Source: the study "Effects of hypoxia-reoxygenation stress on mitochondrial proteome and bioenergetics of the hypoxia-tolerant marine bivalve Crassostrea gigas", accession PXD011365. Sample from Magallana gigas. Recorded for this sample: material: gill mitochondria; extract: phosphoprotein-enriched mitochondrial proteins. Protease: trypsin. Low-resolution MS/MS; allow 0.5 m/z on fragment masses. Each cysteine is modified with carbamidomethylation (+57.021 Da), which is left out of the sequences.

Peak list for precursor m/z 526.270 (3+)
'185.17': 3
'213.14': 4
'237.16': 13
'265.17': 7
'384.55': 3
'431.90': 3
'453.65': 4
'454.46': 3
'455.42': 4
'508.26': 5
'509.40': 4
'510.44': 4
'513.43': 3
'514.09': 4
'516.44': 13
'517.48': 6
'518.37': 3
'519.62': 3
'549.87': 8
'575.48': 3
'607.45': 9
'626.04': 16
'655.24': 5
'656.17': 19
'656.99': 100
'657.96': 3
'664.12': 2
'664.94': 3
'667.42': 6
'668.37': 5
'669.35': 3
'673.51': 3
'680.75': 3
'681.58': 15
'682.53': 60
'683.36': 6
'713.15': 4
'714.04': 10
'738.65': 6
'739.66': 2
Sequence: TYVDVHPDLVGSFK
Chance of being right: 85%
Mods: none
Elemental formula: C73H109N17O22
Calculated mass: 1575.7933 Da
Cleavages seen: 4 of 13
Taxon: Magallana gigas
Measured neutral mass: 1575.788 Da
Order not shown by the fragments: T1-Y2, V5-H6, P7-K14
Labelled peaks: {"y12^2": 656.99, "a2": 237.16, "y11^2": 607.45, "y10^2": 549.87, "b2": 265.17, "y8^2": 431.90}